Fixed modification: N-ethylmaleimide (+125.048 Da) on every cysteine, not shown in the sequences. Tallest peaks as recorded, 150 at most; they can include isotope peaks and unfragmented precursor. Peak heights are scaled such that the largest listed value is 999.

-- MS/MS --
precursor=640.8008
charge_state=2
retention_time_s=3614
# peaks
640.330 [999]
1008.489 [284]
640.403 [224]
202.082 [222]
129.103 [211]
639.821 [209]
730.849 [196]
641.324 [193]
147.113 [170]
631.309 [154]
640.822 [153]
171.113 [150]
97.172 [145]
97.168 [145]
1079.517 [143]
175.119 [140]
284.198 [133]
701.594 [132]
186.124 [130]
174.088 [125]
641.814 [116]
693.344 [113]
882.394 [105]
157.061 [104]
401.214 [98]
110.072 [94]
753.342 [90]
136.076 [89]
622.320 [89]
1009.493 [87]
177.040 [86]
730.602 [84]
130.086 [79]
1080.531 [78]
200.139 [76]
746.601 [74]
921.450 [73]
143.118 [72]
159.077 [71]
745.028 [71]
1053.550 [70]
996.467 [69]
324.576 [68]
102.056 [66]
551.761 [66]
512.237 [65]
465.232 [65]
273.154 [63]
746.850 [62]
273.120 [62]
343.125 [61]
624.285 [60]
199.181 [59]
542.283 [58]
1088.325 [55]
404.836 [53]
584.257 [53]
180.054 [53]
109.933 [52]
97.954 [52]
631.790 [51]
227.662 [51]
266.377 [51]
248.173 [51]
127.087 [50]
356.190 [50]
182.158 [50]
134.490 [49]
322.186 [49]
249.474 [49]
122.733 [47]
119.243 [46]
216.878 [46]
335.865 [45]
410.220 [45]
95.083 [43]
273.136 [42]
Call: NSASDLDLSSGSK
Match confidence: high
Lower-ranked matches: none found
Modifications: none
Formula: C50H85N15O24
Calculated mass: 1279.5892 Da
Matched intensity: 23%
Bonds covered: 6 of 12
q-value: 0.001
Residues the ladder does not order: N1-S2, D5-L6, D7-L8, S9-S12
Explained peaks:
mz,ion
129.103,y1-H2O
130.086,y1-NH3
147.113,y1
174.088,a2
202.082,b2
273.120,b3
273.154,y3-H2O
343.125,b4-NH3
465.232,y5
631.790,prec-H2O(2+)
693.344,y7
921.450,y9
1008.489,y10
1009.493,y10 13C
1079.517,y11

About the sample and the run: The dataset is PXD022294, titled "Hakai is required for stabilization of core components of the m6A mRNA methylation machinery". Organism(s): Drosophila melanogaster. Sample details: strain: S2R+; material: cells; genotype: control knockdown (lacZ dsRNA). The peptides result from digestion with trypsin. Fragment spectra were generated by HCD and measured on Q Exactive Plus.